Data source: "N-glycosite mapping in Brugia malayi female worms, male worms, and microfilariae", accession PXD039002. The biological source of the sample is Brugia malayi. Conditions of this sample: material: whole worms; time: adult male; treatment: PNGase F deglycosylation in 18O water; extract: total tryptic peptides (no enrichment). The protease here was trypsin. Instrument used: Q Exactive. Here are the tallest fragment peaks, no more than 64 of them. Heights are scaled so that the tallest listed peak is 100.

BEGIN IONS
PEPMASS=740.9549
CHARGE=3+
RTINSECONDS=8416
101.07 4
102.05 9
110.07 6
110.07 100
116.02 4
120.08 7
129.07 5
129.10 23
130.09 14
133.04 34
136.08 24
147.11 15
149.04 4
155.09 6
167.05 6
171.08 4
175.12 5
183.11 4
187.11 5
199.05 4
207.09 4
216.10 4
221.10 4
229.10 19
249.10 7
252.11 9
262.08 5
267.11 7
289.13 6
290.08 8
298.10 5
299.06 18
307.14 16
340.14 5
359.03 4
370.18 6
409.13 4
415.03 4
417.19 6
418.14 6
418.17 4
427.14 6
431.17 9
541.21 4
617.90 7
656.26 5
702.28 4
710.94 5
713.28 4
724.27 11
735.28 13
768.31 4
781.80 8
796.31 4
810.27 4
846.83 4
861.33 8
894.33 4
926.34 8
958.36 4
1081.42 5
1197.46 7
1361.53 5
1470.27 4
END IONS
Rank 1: C[Pyro-carbamidomethyl]LLC[Carbamidomethyl]EHNTEGYHC[Carbamidomethyl]EQC[Carbamidomethyl]K
Confidence in the match: 0.70
Neutral mass: 2219.843 Da
Peak labels:
101.07	Imm-Q
102.05	Imm-E
110.07	Imm-H
116.02	a1
129.10	y1-H2O
130.09	y1-NH3
133.04	Imm-C(cam)
136.08	Imm-Y
147.11	y1
216.10	int NT
229.10	a2
249.10	int EH-H2O
252.11	int HN
262.08	int C[Carbamidomethyl]E-CO
267.11	int EH
289.13	y2-H2O
290.08	int C[Carbamidomethyl]E
298.10	int HC[Carbamidomethyl]
307.14	y2
370.18	b3
409.13	int C[Carbamidomethyl]EH-H2O
417.19	y3-H2O
418.14	int C[Carbamidomethyl]EQ
418.17	y3-NH3
427.14	int C[Carbamidomethyl]EH
431.17	y6^2
541.21	y8^2
617.90	y14^3
656.26	y10^2
713.28	y11^2
724.27	y5
735.28	prec-NH3^3
768.31	a6
781.80	y12^2
796.31	b6
861.33	y6
926.34	y14^2
1081.42	y8
1197.46	b10